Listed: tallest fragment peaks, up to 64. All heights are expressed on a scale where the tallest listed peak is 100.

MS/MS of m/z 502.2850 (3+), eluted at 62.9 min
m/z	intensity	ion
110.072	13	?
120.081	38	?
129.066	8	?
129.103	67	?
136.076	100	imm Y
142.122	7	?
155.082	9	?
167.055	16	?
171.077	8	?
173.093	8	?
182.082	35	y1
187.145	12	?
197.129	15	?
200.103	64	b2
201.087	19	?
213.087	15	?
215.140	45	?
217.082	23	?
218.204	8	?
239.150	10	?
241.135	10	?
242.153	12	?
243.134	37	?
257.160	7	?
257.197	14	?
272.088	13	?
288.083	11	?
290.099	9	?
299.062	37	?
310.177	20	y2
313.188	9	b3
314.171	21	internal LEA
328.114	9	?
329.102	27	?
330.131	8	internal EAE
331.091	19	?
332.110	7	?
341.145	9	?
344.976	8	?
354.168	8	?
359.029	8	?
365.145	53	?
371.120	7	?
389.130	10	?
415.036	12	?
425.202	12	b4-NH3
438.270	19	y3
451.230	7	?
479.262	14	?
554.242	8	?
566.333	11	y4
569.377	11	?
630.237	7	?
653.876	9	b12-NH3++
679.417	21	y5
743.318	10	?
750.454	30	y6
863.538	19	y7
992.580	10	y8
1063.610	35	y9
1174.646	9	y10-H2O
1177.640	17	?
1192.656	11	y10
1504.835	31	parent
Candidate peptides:
  AQLEAELALQKKY, high, 99%
Elemental formula: C68H113N17O21
Precursor mass error: +2.3 ppm
Matched intensity: 40%
Backbone bonds with an ion: 11 of 12
From protein: Pre-mRNA-splicing regulator WTAP (WTAP, Q15007)

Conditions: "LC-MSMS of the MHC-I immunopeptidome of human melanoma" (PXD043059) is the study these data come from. Sample organism: Homo sapiens. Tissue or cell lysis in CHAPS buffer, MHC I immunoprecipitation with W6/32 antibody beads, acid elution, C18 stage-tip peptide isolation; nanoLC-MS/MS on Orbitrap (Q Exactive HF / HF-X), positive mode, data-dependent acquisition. Sample conditions: extract: MHC class I immunoprecipitated peptides. Protease treatment was omitted before the peptides were measured.